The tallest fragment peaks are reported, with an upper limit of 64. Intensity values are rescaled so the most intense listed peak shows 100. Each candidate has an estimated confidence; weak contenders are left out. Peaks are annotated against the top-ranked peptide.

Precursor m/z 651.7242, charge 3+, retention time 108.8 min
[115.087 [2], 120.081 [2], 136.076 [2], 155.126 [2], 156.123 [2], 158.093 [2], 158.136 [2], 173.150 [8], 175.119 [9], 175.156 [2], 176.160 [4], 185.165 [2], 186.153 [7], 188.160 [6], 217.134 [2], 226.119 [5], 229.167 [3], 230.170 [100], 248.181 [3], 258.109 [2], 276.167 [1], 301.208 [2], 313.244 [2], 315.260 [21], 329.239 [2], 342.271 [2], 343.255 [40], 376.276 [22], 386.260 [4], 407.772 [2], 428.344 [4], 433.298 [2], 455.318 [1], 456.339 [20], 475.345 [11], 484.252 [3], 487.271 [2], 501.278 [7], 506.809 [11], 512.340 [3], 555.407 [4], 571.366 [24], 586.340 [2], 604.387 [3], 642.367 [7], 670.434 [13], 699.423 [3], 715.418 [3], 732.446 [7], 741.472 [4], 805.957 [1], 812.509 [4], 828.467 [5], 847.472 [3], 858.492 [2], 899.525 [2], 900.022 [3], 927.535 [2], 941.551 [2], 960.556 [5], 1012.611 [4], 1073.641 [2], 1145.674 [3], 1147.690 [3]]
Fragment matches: 158.093 -> y1-NH3, 175.119 -> y1, 230.170 -> tag ion, 258.109 -> int(DAA), 276.167 -> y2, 315.260 -> a1, 343.255 -> b1, 428.344 -> a2, 456.339 -> b2, 484.252 -> y4-NH3, 501.278 -> y4, 506.809 -> y7++, 512.340 -> int(GPK(tmt)), 555.407 -> b3, 642.367 -> y10++, 670.434 -> b4, 741.472 -> b5, 805.957 -> y13++, 812.509 -> b6, 941.551 -> b7, 1012.611 -> y7
Peptide call: (tmt)-LLVDAAEGPK(tmt)PQTR
Match confidence: 99%
Matched intensity: 60%; Backbone bonds with an ion: 10 of 13; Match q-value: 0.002; From protein: Putative mitochondrial elongation factor (EMIHUDRAFT_453823, R1CQF0); Protein positions: 93-106; Precursor neutral mass: 1952.151 Da; Termini: one end was not made by the enzyme

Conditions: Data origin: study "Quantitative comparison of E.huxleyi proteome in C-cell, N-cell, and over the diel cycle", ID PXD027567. Origin (species): Emiliania huxleyi. The sample was digested using trypsin. For these measurements the instrument was Q Exactive HF and fragmentation was done by HCD.